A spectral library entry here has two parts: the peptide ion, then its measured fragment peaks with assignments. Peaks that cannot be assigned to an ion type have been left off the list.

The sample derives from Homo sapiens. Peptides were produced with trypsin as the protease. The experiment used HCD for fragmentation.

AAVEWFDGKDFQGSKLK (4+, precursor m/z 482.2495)
101.071	8	immonium Q
102.055	8	immonium E
115.087	43	a2
120.081	81	immonium F
129.103	100	y1-H2O
130.087	16	y1-NH3
143.082	19	b2
147.113	22	y1
159.092	52	immonium W
260.197	15	y2
532.345	12	y5
554.311	10	y10^2
611.825	9	y11^2
643.371	8	y6-NH3
922.507	14	y8
Match confidence: 0.99

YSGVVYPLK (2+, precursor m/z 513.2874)
129.102	12	y1-H2O
130.086	2	y1-NH3
136.076	100	immonium Y
147.113	14	y1
183.150	4	internal-PL-CO
211.144	7	internal-PL
223.107	30	a2
233.092	3	b2-H2O
244.129	4	internal-SGV
251.103	18	b2
256.165	3	internal-GVV
260.197	4	y2
290.114	14	b3-H2O
308.125	4	b3
339.239	2	y3-H2O
343.199	4	internal-SGVV
357.249	78	y3
374.208	3	internal-YPL
520.316	31	y4
619.379	21	y5
775.471	38	y7
862.504	39	y8
Match confidence: 0.99

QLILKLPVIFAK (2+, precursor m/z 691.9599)
101.072	15	a1
120.081	82	immonium F
129.102	100	y1-H2O
130.086	28	y1-NH3
147.113	31	y1
169.133	22	internal-PV-CO
197.129	48	internal-PV
201.124	22	y2-NH3
214.155	42	a2
218.150	23	y2
224.139	30	b2-H2O
242.150	43	b2
242.186	7	internal-LK
310.212	38	internal-LPV
337.223	16	b3-H2O
355.234	33	b3
365.220	26	y3
478.305	15	y4
528.317	6	internal-PVIFA
674.422	43	y6
787.505	18	y7
915.608	13	y8
1028.680	8	y9
Match confidence: 0.99

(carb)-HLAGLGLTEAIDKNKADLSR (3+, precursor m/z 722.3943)
153.077	51	a1
175.119	18	y1
181.072	91	b1
228.134	11	internal-GLG
242.149	11	internal-LAG
294.155	52	b2
375.234	41	y3
422.213	14	b4
466.267	15	y8^2
561.297	26	y5
615.842	23	y11^2
689.392	20	y6
716.716	12	precursor-NH3^3
730.887	27	y13^2
787.430	14	y14^2
803.435	47	y7
815.939	61	y15^2
872.482	18	y16^2
892.479	12	y17-NH3^2
900.991	62	y17^2
931.528	48	y8
936.510	100	y18^2
993.052	34	y19^2
1046.556	62	y9
1159.639	35	y10
1230.678	33	y11
1359.717	22	y12
1460.766	39	y13
1630.874	14	y15
Match confidence: 0.99

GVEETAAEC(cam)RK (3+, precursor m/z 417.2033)
102.056	6	immonium E
129.103	100	a2
145.098	7	internal-TA-CO
157.098	17	b2
173.093	5	internal-TA
213.088	7	internal-ET-H2O
231.099	11	internal-ET
241.083	9	internal-EE-H2O
259.094	8	internal-EE
287.643	2	y4-H2O^2
332.167	10	y5^2
367.686	12	y6^2
409.205	3	y7-H2O^2
463.247	13	y3
473.727	8	y8-H2O^2
482.732	5	y8^2
538.249	20	y9-H2O^2
547.254	14	y9^2
575.268	2	y4-NH3
592.290	13	y4
646.306	2	y5-NH3
663.328	24	y5
734.365	14	y6
835.413	12	y7
Match confidence: 0.99

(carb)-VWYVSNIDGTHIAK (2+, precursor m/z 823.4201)
115.087	9	a1
129.103	13	y1-H2O
136.076	16	immonium Y
143.082	11	b1
147.113	5	y1
159.092	100	immonium W
218.150	7	y2
251.150	5	internal-HI
296.136	5	internal-GTH
322.155	18	internal-WY-CO
329.161	70	b2
350.148	12	internal-WY
449.218	6	internal-WYV
464.229	4	a3
468.294	10	y4
492.225	18	b3
626.363	17	y6
741.389	12	y7
854.474	5	y8
968.517	6	y9
1055.548	26	y10
1154.618	14	y11
1317.681	6	y12
Match confidence: 0.99